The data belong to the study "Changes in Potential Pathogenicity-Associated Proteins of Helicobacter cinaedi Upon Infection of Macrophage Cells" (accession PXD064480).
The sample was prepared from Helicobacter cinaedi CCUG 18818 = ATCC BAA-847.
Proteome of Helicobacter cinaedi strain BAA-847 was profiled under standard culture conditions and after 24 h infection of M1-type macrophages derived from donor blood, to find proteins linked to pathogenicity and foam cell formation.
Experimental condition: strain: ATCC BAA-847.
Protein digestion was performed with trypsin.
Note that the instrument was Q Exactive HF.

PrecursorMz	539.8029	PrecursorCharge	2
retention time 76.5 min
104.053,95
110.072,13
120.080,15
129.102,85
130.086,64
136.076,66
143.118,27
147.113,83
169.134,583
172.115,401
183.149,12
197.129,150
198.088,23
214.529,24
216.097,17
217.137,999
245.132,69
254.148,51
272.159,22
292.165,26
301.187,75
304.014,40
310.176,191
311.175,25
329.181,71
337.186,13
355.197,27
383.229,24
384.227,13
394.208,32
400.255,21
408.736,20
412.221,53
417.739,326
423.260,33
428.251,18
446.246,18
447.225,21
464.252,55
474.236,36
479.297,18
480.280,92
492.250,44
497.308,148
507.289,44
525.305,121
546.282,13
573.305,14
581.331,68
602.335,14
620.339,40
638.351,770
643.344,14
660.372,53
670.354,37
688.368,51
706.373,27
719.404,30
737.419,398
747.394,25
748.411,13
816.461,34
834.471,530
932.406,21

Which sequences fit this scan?
MIPVGTGLYK, probability 99%

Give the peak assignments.
imm. M at 104.05, y1-H2O at 129.10, y1-NH3 at 130.09, imm. Y at 136.08, y1 at 147.11, internal-PV-CO at 169.13, internal-PV at 197.13, internal-GTG-H2O at 198.09, internal-GTG at 216.10, a2 at 217.14, b2 at 245.13, internal-PVG at 254.15, internal-TGL at 272.16, y2-H2O at 292.17, y2 at 310.18, internal-GTGL at 329.18, internal-PVGT at 355.20, y8-H2O 2+ at 408.74, internal-PVGTG at 412.22, y8 2+ at 417.74, y3 at 423.26, y4 at 480.28, internal-PVGTGL at 525.31, y5 at 581.33, y6-H2O at 620.34, y6 at 638.35, y7-H2O at 719.40, y7 at 737.42, y8-H2O at 816.46, y8 at 834.47